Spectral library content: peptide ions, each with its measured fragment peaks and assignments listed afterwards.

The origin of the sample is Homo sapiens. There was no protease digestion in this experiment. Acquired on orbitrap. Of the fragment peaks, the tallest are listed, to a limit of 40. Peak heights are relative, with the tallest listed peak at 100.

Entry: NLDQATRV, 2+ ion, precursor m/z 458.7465
70.066	24	?
72.081	14	imm V
74.061	7	imm T
84.045	7	imm Q-NH3
84.081	53	?
86.097	61	imm L/I
88.040	39	imm D
101.071	6	imm Q
102.055	3	?
104.053	4	?
110.072	22	?
112.087	3	imm R-NH3
120.081	17	?
129.102	37	?
136.076	36	?
141.102	4	?
155.118	10	?
165.055	6	?
173.092	10	internal-AT
182.081	10	?
183.113	17	?
191.118	5	?
200.140	90	a2+
201.124	4	?
211.109	6	b2-NH3+
228.134	19	b2+
235.119	4	?
274.186	3	y2+
309.110	4	?
338.181	3	?
343.162	3	b3+
375.235	8	y3+
446.272	20	y4+
475.257	6	?
557.305	8	y5-NH3+
574.330	46	y5+
590.289	10	?
672.337	4	y6-NH3+
689.358	100	y6+
812.424	38	?
Match probability: 99%

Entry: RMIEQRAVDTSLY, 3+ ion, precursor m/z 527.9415
110.071	6	?
119.050	10	?
120.081	11	?
123.045	11	?
129.102	17	?
136.076	95	imm Y
146.232	2	?
147.045	7	?
157.109	3	?
165.055	74	?
171.077	2	?
173.129	4	?
182.081	100	y1+
218.558	5	?
284.139	2	?
295.166	7	y2+
312.134	4	?
367.209	4	?
439.103	2	?
492.782	2	?
511.219	9	?
530.276	10	b4+
570.302	2	?
600.813	4	b10++
621.818	2	?
622.316	6	?
629.324	4	?
645.322	2	?
671.863	2	?
760.350	2	?
797.414	2	b6-NH3+
868.439	4	?
967.518	2	b8-NH3+
1099.569	35	b9+
1259.656	26	a11+
1269.637	29	b11-H2O+
1287.649	35	b11+
1372.740	54	a12+
1400.734	16	b12+
1581.800	33	parent+
Match probability: 99%

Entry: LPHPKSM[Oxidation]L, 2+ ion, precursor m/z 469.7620
70.066	42	imm P
72.081	19	?
74.061	6	?
84.045	7	?
84.082	37	imm K-NH3
86.097	57	imm L/I
110.072	98	imm H
112.088	6	?
120.081	6	?
129.102	38	?
132.102	6	y1+
136.076	30	?
138.066	8	?
143.118	5	?
182.082	9	?
183.150	16	a2+
207.124	6	internal-PH-CO
211.144	13	b2+
226.155	9	internal-PK
235.119	44	internal-PH
270.192	6	?
295.095	19	?
308.150	10	?
330.193	7	b3-H2O+
331.116	16	?
341.099	10	?
348.204	17	b3+
366.172	5	y3+
373.241	7	?
478.231	5	?
494.265	7	y4+
527.320	30	y5-CH4SO+
533.285	14	?
591.319	100	y5+
646.360	11	?
664.378	38	y6-CH4SO+
710.368	14	y6-H2O+
728.376	66	y6+
761.435	11	y7-CH4SO+
825.424	34	y7+
Match probability: 99%

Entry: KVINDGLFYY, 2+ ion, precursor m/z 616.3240
86.096	8	imm L/I
91.055	3	?
119.050	4	?
120.081	24	imm F
123.044	1	?
129.102	9	?
136.076	100	imm Y
147.044	1	?
165.055	16	?
182.082	26	y1+
200.176	1	a2+
283.145	8	internal-FY-CO
286.140	2	internal-DGL
287.100	2	internal-NDG
311.140	3	internal-FY
341.255	2	b3+
345.145	17	y2+
347.245	2	?
400.183	6	internal-INDG
433.207	2	internal-DGLF
513.268	2	?
547.250	3	?
570.328	3	b5+
610.327	1	b6-NH3+
627.345	5	b6+
643.310	2	?
660.339	3	?
712.437	4	a7+
722.416	1	b7-H2O+
723.412	2	b7-NH3+
740.433	19	b7+
774.413	3	?
842.488	2	?
859.503	7	a8+
869.491	2	b8-H2O+
870.479	5	b8-NH3+
887.499	22	b8+
1022.570	1	a9+
1050.561	2	b9+
1231.637	4	parent+
Match probability: 99%

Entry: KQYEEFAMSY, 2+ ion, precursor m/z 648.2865
102.056	3	imm E
104.053	42	imm M
110.072	7	?
120.081	27	imm F
129.103	26	?
136.076	62	imm Y
165.055	31	?
182.082	100	y1+
187.145	6	?
191.085	6	internal-MS-CO
219.080	12	internal-MS
223.108	20	?
240.134	3	b2-NH3+
251.103	11	y2-H2O+
259.123	16	?
269.114	81	y2+
286.038	6	?
340.011	5	?
369.263	4	?
382.145	5	y3-H2O+
400.157	3	y3+
404.147	3	?
420.227	3	b3+
569.220	3	?
640.268	3	?
660.294	3	b5-H2O+
678.306	14	b5+
744.342	4	?
798.358	11	?
825.383	23	b6+
837.306	3	?
843.395	6	?
878.403	6	b7-H2O+
896.416	58	b7+
912.445	4	?
916.442	3	?
966.351	19	?
1010.453	3	?
1027.452	18	b8+
1114.482	3	b9+
Match probability: 99%